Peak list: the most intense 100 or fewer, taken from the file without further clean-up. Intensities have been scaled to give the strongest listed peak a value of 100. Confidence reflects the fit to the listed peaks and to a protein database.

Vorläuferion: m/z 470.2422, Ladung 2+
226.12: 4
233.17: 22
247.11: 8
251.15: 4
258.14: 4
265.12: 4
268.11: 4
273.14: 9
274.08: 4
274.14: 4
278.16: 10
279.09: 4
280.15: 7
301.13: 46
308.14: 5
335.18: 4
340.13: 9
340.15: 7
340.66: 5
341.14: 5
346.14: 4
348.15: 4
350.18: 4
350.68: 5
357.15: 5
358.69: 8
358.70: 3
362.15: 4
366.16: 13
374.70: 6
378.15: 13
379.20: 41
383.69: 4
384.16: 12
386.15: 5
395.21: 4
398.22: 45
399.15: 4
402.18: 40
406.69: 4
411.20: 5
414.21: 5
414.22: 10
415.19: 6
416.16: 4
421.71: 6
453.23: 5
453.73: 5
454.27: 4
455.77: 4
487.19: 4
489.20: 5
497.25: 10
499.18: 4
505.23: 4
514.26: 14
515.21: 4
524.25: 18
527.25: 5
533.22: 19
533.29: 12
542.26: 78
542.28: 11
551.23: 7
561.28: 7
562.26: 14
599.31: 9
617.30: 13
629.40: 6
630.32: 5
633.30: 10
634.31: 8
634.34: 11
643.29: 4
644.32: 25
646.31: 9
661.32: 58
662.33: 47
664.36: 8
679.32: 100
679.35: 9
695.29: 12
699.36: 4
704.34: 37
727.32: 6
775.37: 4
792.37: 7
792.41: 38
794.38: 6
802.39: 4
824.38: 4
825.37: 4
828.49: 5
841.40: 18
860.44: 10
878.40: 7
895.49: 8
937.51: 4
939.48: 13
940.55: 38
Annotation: y5+ (679.32), y4+ (542.26), y5-H2O+ (661.32), y5-H2O+ M+1 (662.33), b3+ (398.22), y3+ (379.20), int HYT (402.18), y6+ (792.41), b5-H2O+ (644.32), a2+ (233.17), int HYTM (533.22), y4-H2O+ (524.25), prec+ (939.48), int HYT-H2O (384.16), y2+ (278.16), b4+ (561.28), int LHY (414.21), b6-H2O+ (775.37)
Likeliest peptide: FLHYTMK, strong, 95%
Mods: none | Precursor error: +1.5 ppm | Share of listed intensity explained: 48% | Backbone bonds with an ion: 5 of 6 | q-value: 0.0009 | Observed mass: 938.470 Da

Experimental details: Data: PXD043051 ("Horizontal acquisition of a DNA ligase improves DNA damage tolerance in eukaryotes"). Species: Adineta vaga. Experimental condition: material: whole animal soluble protein extract. The digesting enzyme was trypsin. MS/MS acquired on timsTOF Pro.